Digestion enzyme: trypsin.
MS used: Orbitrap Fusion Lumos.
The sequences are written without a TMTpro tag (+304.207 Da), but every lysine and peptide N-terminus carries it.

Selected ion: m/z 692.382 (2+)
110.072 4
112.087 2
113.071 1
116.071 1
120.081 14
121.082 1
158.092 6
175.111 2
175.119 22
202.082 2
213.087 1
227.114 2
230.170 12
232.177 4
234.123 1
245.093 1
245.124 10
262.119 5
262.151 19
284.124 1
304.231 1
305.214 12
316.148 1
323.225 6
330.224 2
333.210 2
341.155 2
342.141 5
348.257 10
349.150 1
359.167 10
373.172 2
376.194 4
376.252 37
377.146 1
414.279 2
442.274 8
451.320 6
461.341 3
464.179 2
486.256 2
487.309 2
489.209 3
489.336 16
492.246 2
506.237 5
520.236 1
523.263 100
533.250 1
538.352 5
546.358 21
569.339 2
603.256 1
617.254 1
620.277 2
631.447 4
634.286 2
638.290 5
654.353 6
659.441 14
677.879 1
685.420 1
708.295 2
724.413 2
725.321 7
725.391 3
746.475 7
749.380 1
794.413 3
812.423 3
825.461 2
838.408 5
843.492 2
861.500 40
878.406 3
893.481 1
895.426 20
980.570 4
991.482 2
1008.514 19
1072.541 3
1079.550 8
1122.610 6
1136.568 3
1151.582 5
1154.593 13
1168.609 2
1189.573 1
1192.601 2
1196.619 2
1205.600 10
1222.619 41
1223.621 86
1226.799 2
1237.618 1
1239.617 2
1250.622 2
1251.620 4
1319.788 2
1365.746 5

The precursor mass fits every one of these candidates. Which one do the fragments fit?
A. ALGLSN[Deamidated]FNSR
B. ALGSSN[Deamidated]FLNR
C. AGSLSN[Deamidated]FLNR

Selected: A, ALGLSN[Deamidated]FNSR.

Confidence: 99%
Annotation: 175.119 is y1; 262.151 is y2; 376.194 is y3; 523.263 is y4; 638.290 is y5; 725.321 is y6; 838.408 is y7; 895.426 is y8; 1008.514 is y9; 376.252 is b1; 489.336 is b2; 546.358 is b3; 659.441 is b4; 746.475 is b5; 861.500 is b6; 1122.610 is b8; 158.092 is y1-NH3; 245.124 is y2-NH3; 359.167 is y3-NH3; 506.237 is y4-NH3; 620.277 is y5-H2O; 708.295 is y6-NH3; 878.406 is y8-NH3; 991.482 is y9-NH3; 843.492 is b6-H2O; 348.257 is a1; 461.341 is a2; 631.447 is a4; 202.082 is internal-NS; 234.123 is internal-FN-CO; 262.119 is internal-FN; 316.148 is internal-LSN[Deamidated]; 349.150 is internal-FNS; 373.172 is internal-GLSN[Deamidated]; 377.146 is internal-N[Deamidated]FN; 464.179 is internal-SN[Deamidated]FN; 112.087 is imm. R-NH3; 120.081 is imm. F; 305.214 is cleaved tag